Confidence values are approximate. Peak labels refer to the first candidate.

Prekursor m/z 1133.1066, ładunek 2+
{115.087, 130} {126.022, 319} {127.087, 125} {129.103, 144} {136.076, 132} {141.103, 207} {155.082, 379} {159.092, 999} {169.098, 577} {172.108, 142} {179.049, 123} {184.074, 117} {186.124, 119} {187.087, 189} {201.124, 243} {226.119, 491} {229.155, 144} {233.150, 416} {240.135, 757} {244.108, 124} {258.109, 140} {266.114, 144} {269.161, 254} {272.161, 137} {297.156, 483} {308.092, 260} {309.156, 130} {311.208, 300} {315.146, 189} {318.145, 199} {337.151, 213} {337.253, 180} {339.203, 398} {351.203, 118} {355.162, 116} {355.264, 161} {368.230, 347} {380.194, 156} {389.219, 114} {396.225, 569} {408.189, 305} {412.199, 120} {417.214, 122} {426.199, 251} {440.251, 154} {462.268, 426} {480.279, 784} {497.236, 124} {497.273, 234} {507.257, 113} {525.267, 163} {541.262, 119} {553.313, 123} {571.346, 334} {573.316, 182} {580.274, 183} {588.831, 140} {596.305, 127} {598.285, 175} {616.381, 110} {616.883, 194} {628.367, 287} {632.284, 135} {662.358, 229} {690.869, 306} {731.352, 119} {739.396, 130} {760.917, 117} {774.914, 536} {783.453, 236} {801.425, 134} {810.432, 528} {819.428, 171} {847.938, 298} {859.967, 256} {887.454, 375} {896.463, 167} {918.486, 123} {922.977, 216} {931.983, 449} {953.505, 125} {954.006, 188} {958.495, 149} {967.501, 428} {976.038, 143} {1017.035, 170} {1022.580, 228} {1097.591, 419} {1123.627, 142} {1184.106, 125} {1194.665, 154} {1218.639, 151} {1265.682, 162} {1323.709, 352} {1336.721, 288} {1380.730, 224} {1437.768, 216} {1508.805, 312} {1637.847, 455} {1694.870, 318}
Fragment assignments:
136.076: immonium Y
159.092: immonium W
226.119: internal GPA
233.150: y2
240.135: internal PAA
258.109: internal AEG
272.161: internal AVT
297.156: internal GPAA
315.146: b3
318.145: internal PGY
339.203: internal PAAV
355.162: internal AEGP
412.199: b4
417.214: internal PGYV
440.251: internal PAAVT
541.262: internal PAATAE
571.346: y6
573.316: internal PGYVR
628.367: y7
632.284: b6
731.352: b7
739.396: y8-H2O
810.432: y9-H2O
819.428: b16++
847.938: b17++
887.454: b8
896.463: b18++
922.977: b19-H2O++
931.983: b19++
958.495: b20-H2O++
967.501: b20++
976.038: y20++
1017.035: b21++
1097.591: b10
1265.682: b12
1336.721: b13
1437.768: b14
1508.805: b15
1637.847: b16
1694.870: b17
Hits: {"AGWPGYVRPLPAATAEGPAAVTL": "very high"}
PTMs: none
Share of listed intensity explained: 47%
Backbone bonds with an ion: 16 of 22
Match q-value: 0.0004
Protein: Heat shock protein beta-1 (Hspb1, P14602)
Protein's organism: Mus musculus
Neutral mass: 2264.199 Da
Order not shown by the fragments: A1-W3, G5-Y6, P9-L10, P11-A12, T22-L23

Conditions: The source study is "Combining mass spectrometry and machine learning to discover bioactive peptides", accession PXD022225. Material from Mus musculus was analysed. The peptides went into the measurement without being digested by a protease. Fragment ions were generated by HCD.